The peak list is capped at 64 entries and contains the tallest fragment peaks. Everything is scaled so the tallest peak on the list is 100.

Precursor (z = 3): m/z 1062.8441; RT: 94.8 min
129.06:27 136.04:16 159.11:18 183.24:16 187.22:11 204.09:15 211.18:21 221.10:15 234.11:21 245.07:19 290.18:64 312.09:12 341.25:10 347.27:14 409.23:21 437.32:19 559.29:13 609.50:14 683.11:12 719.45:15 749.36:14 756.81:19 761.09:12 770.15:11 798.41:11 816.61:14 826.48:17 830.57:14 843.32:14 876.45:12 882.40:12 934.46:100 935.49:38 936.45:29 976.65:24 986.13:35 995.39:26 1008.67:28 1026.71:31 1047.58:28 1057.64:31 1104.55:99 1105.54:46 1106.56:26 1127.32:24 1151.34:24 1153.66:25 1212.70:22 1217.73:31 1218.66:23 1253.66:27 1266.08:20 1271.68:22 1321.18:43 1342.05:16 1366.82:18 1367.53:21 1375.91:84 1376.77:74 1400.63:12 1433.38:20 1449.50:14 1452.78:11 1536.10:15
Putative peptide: TGMFPSNFIKELSGESDELGISQDEQLSK
Reliability: 99%
Modifications: none
Monoisotopic mass: 3185.5074 Da
Precursor error: +1.0 ppm
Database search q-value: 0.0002
Protein match: SH3 domain-containing kinase-binding protein 1 (Sh3kbp1, Q8R550)
Species: Mus musculus
Assignments:
- 129.06: y1-H2O+
- 159.11: b2+
- 234.11: y2+
- 290.18: b3+
- 347.27: y3+
- 409.23: a4+
- 437.32: b4+
- 609.50: y11++
- 719.45: y6+
- 830.57: y15-H2O++
- 882.40: b8+
- 934.46: y8+
- 935.49: y8+ M+1
- 976.65: b18-H2O++
- 995.39: b9+
- 1047.58: y9+
- 1104.55: y10+
- 1105.54: y10+ M+1
- 1127.32: b21++
- 1217.73: y11+
- 1218.66: y11+ M+1
- 1366.82: y25-H2O++
- 1375.91: y25++
- 1449.50: y26++
- 1452.78: b13+

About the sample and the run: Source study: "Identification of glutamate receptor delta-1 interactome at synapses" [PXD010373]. This sample is of Mus musculus origin. The sample: strain: Swiss; material: brain synaptic membrane fraction; time: postnatal day 15; extract: immunoprecipitation, on-bead tryptic digest. Proteins were cut into peptides with trypsin. Instrument: Orbitrap Fusion Lumos (fragmentation by HCD). Fragment m/z values are accurate only to about 0.5.